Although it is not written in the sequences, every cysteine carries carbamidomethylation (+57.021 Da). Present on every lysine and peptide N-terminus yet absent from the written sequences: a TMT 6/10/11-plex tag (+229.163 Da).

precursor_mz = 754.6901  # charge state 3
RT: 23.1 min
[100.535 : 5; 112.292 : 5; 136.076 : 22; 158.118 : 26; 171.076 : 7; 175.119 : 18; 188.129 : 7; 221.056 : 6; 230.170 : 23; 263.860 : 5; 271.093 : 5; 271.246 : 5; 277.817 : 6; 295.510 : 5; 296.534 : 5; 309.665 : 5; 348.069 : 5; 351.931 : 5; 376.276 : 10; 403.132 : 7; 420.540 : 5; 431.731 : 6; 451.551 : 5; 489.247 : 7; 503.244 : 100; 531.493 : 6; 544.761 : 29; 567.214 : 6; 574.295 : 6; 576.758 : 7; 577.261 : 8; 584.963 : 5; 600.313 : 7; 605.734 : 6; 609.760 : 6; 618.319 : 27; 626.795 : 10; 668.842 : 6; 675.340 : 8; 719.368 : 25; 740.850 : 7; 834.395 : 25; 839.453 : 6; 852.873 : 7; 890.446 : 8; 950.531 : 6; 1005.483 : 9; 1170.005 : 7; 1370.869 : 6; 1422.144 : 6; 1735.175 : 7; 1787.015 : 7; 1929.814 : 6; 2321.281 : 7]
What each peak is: 136.076 = immonium Y | 175.119 = y1 | 230.170 = intact tag | 309.665 = y6(2+) | 503.244 = b8(2+) | 576.758 = b9(2+) | 577.261 = b9(2+) iso1 | 600.313 = y6-H2O | 618.319 = y6 | 719.368 = y7 | 834.395 = y8 | 890.446 = b7 | 1005.483 = b8
Sequences that fit: {"RGSGSSEDM[+15.9949]YLDTPTSASR": "90%"}
Elemental formula: C88[13C]4H149N26[15N]O37S
Calculated monoisotopic mass: 2261.0433 Da
Intensity explained: 49%
Backbone bonds with an ion: 7 of 18
Source protein: Protein phosphatase 1 regulatory subunit 3A (Ppp1r3a, Q99MR9)
Residues the ladder does not order: R1-E7, Y10-L11, P14-S18

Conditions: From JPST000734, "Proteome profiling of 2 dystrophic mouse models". Sample organism: Mus musculus. Sample details: strain: C57BL/6 background; material: tibialis anterior muscle; health: mixed: healthy and Duchenne muscular dystrophy models; time: 80 weeks of age; multiplexed genotypes: wild type, mdx, mdx52 (3 mice each); fraction: IEF fraction 51. The sample was digested using trypsin. The mass spectrometer used was Q Exactive, with HCD as the fragmentation method.